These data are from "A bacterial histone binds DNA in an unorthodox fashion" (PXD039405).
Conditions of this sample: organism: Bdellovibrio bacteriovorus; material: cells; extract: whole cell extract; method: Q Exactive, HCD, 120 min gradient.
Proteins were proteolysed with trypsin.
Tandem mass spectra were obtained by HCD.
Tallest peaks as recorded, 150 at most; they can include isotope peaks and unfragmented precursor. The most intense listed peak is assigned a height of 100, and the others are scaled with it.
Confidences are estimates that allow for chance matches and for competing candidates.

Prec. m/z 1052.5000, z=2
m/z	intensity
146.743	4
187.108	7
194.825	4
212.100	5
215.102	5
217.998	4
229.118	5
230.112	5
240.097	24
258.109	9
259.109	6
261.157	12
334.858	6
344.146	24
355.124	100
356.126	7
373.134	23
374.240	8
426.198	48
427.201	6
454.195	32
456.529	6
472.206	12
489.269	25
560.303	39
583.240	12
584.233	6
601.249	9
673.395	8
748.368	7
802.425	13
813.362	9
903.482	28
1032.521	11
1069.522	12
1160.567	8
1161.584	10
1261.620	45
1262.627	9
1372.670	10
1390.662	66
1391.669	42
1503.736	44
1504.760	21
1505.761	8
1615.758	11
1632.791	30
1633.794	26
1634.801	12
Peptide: EQDVEIETQETEIADLNK
P(correct): 0.99
Runners-up: none close
Modified residues: none
Molecular formula: C87H142N22O38
Monoisotopic mass: 2102.9855 Da
Mass error: -0.0 ppm
Cleavages seen: 15 of 17
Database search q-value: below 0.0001
Organism: Bdellovibrio bacteriovorus
Neutral mass: 2102.985 Da
Ions assigned: y2 at 261.16; y3 at 374.24; y4 at 489.27; y5 at 560.30; y6 at 673.40; y7 at 802.43; y8 at 903.48; y9 at 1032.52; y10 at 1160.57; y11 at 1261.62; y12 at 1390.66; y13 at 1503.74; y14 at 1632.79; b2 at 258.11; b3 at 373.13; b4 at 472.21; b5 at 601.25; b14 at 1615.76; y12-H2O at 1372.67; b2-H2O at 240.10; b3-H2O at 355.12; b4-H2O at 454.20; b5-H2O at 583.24; a2 at 230.11; int DV-CO at 187.11; int DV at 215.10; int VE at 229.12; int DVE at 344.15; b3-H2O M+1 at 356.13; y11 M+1 at 1262.63; y12 M+1 at 1391.67; y14 M+1 at 1633.79; y14 M+2 at 1634.80